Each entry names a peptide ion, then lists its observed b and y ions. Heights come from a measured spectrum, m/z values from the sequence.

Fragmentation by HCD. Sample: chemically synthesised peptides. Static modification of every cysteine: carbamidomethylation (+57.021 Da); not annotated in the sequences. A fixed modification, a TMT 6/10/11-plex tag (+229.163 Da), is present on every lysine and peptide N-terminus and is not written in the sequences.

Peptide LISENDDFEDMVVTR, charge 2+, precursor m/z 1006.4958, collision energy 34
• 175.119, 200 <y1>
• 276.167, 60 <y2>
• 343.254, 1000 <b1>
• 375.235, 90 <y3>
• 456.338, 500 <b2>
• 474.303, 40 <y4>
• 543.370, 140 <b3>
• 605.344, 710 <y5>
• 672.413, 130 <b4>
• 720.371, 150 <y6>
• 786.456, 100 <b5>
• 849.413, 30 <y7>
• 901.483, 190 <b6>
• 996.482, 360 <y8>
• 1016.510, 340 <b7>
• 1111.509, 210 <y9>
• 1163.578, 40 <b8>
• 1292.621, 60 <b9>
• 1340.579, 100 <y11>
• 1407.648, 250 <b10>
• 1469.621, 50 <y12>
• 1538.688, 60 <b11>
• 1556.653, 210 <y13>
• 1637.757, 40 <b12>
• 1669.737, 140 <y14>
• 1736.825, 10 <b13>
• 1837.873, 20 <b14>

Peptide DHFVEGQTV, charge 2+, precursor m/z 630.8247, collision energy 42
• 110.071, 20 <imm H>
• 118.086, 50 <y1>
• 219.134, 120 <y2>
• 345.197, 270 <b1>
• 364.700, 90 <b4²⁺>
• 429.221, 100 <b5²⁺>
• 457.732, 40 <b6²⁺>
• 482.256, 1000 <b2>
• 629.324, 520 <b3>
• 728.393, 150 <b4>
• 857.435, 70 <b5>
• 914.457, 60 <b6>

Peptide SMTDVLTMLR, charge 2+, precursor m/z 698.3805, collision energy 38
• 175.119, 880 <y1>
• 288.203, 100 <y2>
• 317.202, 320 <b1>
• 419.243, 60 <y3>
• 448.243, 150 <b2>
• 520.291, 70 <y4>
• 549.290, 70 <b3>
• 633.375, 110 <y5>
• 664.317, 1000 <b4>
• 732.444, 770 <y6>
• 763.386, 560 <b5>
• 847.471, 80 <y7>
• 876.470, 360 <b6>
• 948.518, 80 <y8>
• 977.518, 270 <b7>
• 1079.559, 140 <y9>
• 1108.558, 80 <b8>
• 1221.642, 100 <b9>

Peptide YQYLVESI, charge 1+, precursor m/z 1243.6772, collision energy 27
• 393.234, 180 <b1>
• 521.292, 390 <b2>
• 684.355, 500 <b3>
• 797.440, 940 <b4>
• 851.451, 30 <y7>
• 896.508, 1000 <b5>
• 1025.551, 790 <b6>
• 1112.583, 360 <b7>

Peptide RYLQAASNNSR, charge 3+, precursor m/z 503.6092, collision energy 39
• 175.119, 860 <y1>
• 262.151, 180 <y2>
• 331.713, 190 <b3²⁺>
• 376.194, 110 <y3>
• 431.261, 240 <b5²⁺>
• 466.779, 260 <b6²⁺>
• 510.295, 560 <b7²⁺>
• 567.317, 1000 <b8²⁺>
• 577.269, 350 <y5>
• 624.338, 830 <b9²⁺>
• 648.306, 340 <y6>
• 667.854, 420 <b10²⁺>
• 719.343, 500 <y7>
• 847.402, 150 <y8>
• 960.486, 120 <y9>

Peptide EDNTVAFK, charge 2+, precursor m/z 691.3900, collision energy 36
• 359.213, 390 <b1>
• 376.276, 690 <y1>
• 474.240, 930 <b2>
• 523.344, 710 <y2>
• 588.283, 330 <b3>
• 594.381, 1000 <y3>
• 689.330, 600 <b4>
• 693.450, 360 <y4>
• 788.399, 740 <b5>
• 794.497, 220 <y5>
• 859.436, 700 <b6>
• 908.540, 590 <y6>
• 1006.504, 410 <b7>
• 1023.567, 320 <y7>

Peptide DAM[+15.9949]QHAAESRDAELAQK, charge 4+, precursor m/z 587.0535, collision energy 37
• 345.197, 575 <b1>
• 376.276, 830 <y1>
• 414.697, 192 <b5²⁺>
• 416.234, 1000 <b2>
• 450.216, 106 <b6²⁺>
• 485.734, 32 <b7²⁺>
• 504.334, 500 <y2>
• 550.256, 32 <b8²⁺>
• 553.253, 53 <b13³⁺>
• 563.270, 500 <b3>
• 575.371, 681 <y3>
• 623.851, 404 <y9²⁺>
• 691.328, 436 <b4>
• 723.891, 627 <y11²⁺>
• 759.410, 862 <y12²⁺>
• 817.498, 85 <y5>
• 827.939, 160 <y13²⁺>
• 829.376, 74 <b13²⁺>
• 888.535, 128 <y6>
• 1003.562, 117 <y7>

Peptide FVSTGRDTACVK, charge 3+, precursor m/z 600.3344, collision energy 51
• 376.276, 750 <y1>
• 377.239, 1000 <b1>
• 439.258, 20 <b6²⁺>
• 475.344, 290 <y2>
• 476.307, 480 <b2>
• 496.772, 30 <b7²⁺>
• 563.339, 380 <b3>
• 635.375, 210 <y3>
• 664.387, 140 <b4>
• 706.412, 90 <y4>
• 721.408, 120 <b5>
• 807.460, 50 <y5>

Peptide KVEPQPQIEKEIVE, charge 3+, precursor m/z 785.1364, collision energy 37
• 148.060, 50 <y1>
• 247.129, 50 <y2>
• 294.218, 140 <b1²⁺>
• 343.752, 170 <b2²⁺>
• 408.273, 950 <b3²⁺>
• 456.800, 390 <b4²⁺>
• 520.829, 1000 <b5²⁺>
• 569.355, 80 <b6²⁺>
• 587.428, 220 <b1>
• 633.385, 260 <b7²⁺>
• 686.497, 120 <b2>
• 689.927, 50 <b8²⁺>
• 754.448, 50 <b9²⁺>
• 815.539, 330 <b3>
• 846.513, 170 <y5>
• 912.592, 40 <b4>
• 975.556, 190 <y6>
• 997.598, 50 <b11²⁺>
• 1040.651, 250 <b5>
• 1088.640, 130 <y7>
• 1216.699, 50 <y8>
• 1265.762, 30 <b7>
• 1313.751, 220 <y9>

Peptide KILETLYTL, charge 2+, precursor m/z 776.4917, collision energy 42
• 132.102, 40 <y1>
• 233.150, 130 <y2>
• 471.823, 890 <b4²⁺>
• 522.347, 1000 <b5²⁺>
• 578.889, 280 <b6²⁺>
• 587.428, 180 <b1>
• 660.421, 30 <b7²⁺>
• 700.512, 80 <b2>
• 813.596, 60 <b3>
• 942.639, 150 <b4>
• 1043.687, 120 <b5>
• 1156.771, 40 <b6>

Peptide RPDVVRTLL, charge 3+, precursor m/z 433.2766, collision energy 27
• 132.102, 190 <y1>
• 193.639, 60 <b1²⁺>
• 245.186, 20 <y2>
• 299.679, 1000 <b3²⁺>
• 349.213, 40 <b4²⁺>
• 386.271, 20 <b1>
• 398.748, 20 <b5²⁺>
• 456.779, 30 <y8²⁺>
• 476.798, 10 <b6²⁺>
• 502.335, 30 <y4>
• 583.864, 20 <b8²⁺>
• 601.403, 80 <y5>
• 700.472, 210 <y6>
• 912.551, 20 <y8>

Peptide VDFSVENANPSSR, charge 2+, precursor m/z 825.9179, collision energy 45
• 175.119, 470 <y1>
• 262.151, 120 <y2>
• 316.162, 70 <y6²⁺>
• 329.239, 290 <b1>
• 349.183, 20 <y3>
• 444.266, 1000 <b2>
• 446.236, 350 <y4>
• 560.279, 70 <y5>
• 591.334, 300 <b3>
• 631.316, 80 <y6>
• 678.366, 590 <b4>
• 745.359, 150 <y7>
• 777.434, 240 <b5>
• 874.401, 40 <y8>
• 906.477, 250 <b6>
• 973.470, 30 <y9>
• 1020.520, 120 <b7>
• 1060.502, 40 <y10>
• 1091.557, 30 <b8>
• 1207.570, 100 <y11>
• 1322.597, 20 <y12>
• 1476.717, 10 <b12>